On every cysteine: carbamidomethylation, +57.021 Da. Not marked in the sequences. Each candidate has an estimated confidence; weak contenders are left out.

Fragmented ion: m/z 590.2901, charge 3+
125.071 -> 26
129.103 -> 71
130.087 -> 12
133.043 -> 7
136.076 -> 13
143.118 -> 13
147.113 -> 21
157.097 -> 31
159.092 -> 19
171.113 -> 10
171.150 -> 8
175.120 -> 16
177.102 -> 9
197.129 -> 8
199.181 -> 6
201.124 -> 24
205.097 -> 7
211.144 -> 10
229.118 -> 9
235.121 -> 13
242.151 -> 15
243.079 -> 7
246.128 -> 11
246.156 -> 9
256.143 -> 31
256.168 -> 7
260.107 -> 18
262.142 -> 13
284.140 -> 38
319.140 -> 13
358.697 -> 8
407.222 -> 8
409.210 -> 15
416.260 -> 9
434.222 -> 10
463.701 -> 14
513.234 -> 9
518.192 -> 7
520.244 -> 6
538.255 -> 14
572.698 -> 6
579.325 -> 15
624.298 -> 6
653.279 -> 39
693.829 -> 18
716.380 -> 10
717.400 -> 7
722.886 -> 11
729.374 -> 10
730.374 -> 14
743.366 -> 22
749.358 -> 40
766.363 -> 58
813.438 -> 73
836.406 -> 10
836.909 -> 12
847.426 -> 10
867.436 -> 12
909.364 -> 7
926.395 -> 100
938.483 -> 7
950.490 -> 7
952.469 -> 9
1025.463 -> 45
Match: PWVSDFSHPHYLAGR, 99%
Mods: none; Chemical formula: C83H113N23O21; Calculated mass: 1767.8481 Da; Precursor mass error: +0.2 ppm; Intensity explained: 28%; Bond coverage: 9 of 14; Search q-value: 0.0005; Protein: Cytosolic non-specific dipeptidase (CNDP2, Q96KP4); Protein positions: 384-398; Precursor neutral mass: 1767.848 Da; Residues whose order the peaks leave open: S4-S7, L12-G14
Fragment annotation:
y7+ 813.438
b2+ 284.140
a2+ 256.143
y13++ 743.366
imm(W) 159.092
y12++ 693.829
y1+ 175.120
y5+ 579.325
int(LAG) 242.151
imm(Y) 136.076
y14++ M+1 836.909
y14++ 836.406
y6+ 716.380
y4+ 416.260
y7++ 407.222
y6++ 358.697
y8+ 950.490

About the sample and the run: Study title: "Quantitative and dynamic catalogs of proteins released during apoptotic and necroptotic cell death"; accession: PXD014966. The sample was taken from Homo sapiens. Urea denaturation and sonication, DTT reduction, iodoacetamide alkylation, LysC/trypsin overnight digestion, C18 StageTip cleanup; label-free LC-MS/MS on Orbitrap instruments. The sample: treatment: vehicle (DMSO); time: 7 h; method: label-free. Peptides were generated by digestion with trypsin. The peptide ions were fragmented by HCD.